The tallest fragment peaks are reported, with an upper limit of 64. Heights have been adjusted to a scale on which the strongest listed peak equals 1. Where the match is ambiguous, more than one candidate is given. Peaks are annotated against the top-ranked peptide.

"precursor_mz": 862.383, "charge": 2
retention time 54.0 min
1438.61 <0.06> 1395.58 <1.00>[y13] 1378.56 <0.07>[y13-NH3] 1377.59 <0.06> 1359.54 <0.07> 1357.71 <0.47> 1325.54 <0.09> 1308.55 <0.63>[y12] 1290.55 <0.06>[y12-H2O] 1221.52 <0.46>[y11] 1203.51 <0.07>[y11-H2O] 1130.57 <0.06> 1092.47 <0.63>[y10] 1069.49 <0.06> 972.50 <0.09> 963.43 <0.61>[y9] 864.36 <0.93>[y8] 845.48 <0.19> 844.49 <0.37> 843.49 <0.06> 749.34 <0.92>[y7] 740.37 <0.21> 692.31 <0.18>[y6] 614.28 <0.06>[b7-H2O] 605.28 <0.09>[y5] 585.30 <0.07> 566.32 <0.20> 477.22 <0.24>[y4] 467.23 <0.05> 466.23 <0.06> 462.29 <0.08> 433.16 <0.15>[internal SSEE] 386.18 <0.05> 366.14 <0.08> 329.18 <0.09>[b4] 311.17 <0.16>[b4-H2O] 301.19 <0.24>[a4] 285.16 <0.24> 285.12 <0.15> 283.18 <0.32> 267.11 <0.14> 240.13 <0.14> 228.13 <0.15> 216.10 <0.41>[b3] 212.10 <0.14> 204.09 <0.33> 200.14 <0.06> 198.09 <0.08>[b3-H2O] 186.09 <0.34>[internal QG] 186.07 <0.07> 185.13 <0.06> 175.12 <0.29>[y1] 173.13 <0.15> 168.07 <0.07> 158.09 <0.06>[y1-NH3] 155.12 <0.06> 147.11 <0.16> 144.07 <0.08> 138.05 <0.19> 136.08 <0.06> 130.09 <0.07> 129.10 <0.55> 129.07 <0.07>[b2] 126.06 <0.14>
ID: AGSISSEEVDGSQGNMR
Probability correct: 99%
Competing matches: none
Formula: C66H110N22O30S; Intensity explained: 58%; Bonds covered: 13 of 16; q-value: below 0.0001; Observed mass: 1722.751 Da

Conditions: Organisms in this study: Macaca mulatta and Rattus norvegicus. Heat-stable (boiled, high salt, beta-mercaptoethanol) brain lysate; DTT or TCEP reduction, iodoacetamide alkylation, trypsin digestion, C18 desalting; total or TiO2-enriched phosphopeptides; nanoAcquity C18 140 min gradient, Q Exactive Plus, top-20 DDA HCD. Sample conditions: material: dorsolateral prefrontal cortex; time: 25.3 years of age; age group: aged; extract: heat-stable fraction, total lysate (unenriched). The proteins were cleaved with trypsin.